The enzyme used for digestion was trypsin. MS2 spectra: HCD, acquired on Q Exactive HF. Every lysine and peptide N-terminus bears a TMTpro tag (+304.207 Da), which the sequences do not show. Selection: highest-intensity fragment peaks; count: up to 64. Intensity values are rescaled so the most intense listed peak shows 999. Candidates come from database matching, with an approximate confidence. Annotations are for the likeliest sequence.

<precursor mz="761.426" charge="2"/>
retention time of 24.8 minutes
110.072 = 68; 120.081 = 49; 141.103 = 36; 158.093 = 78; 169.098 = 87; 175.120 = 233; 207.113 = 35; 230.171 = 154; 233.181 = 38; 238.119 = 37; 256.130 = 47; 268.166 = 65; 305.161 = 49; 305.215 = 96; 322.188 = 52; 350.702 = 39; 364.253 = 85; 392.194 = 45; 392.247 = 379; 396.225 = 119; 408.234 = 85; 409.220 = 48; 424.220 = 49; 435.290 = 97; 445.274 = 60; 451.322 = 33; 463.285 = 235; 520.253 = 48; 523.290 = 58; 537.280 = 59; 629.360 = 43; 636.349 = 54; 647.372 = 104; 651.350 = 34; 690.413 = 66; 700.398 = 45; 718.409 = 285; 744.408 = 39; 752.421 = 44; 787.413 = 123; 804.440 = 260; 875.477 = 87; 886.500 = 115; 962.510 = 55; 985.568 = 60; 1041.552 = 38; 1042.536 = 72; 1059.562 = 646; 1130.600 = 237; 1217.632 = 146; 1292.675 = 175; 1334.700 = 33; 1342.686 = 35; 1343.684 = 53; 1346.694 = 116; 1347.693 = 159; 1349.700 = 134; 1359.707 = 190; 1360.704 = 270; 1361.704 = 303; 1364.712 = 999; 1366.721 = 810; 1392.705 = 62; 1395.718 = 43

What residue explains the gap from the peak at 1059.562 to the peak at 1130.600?
With a residue mass of 71.037, alanine (A) matches the gap of 71.038.

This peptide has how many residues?
Number of residues: 12.

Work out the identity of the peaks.
175.120,y1
322.188,y2
409.220,y3
537.280,y4
636.349,y5
804.440,y7
875.477,y8
962.510,y9
1059.562,y10
1130.600,y11
392.247,b1
463.285,b2
647.372,b4
718.409,b5
886.500,b7
985.568,b8
158.093,y1-17
305.161,y2-17
392.194,y3-17
520.253,y4-17
787.413,y7-17
1041.552,y10-18
1042.536,y10-17
445.274,b2-18
629.360,b4-18
700.398,b5-18
364.253,a1
435.290,a2
690.413,a5
752.421,precursor-18(2+)
141.103,AP-28 internal
169.098,AP internal
238.119,APS-18 internal
256.130,APS internal
268.166,PAV internal
396.225,PAVQ internal
424.220,PSAPA internal
523.290,PSAPAV internal
120.081,imm F
305.215,whole tag

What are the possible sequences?
SAPSAPAVQSFR
How sure: secure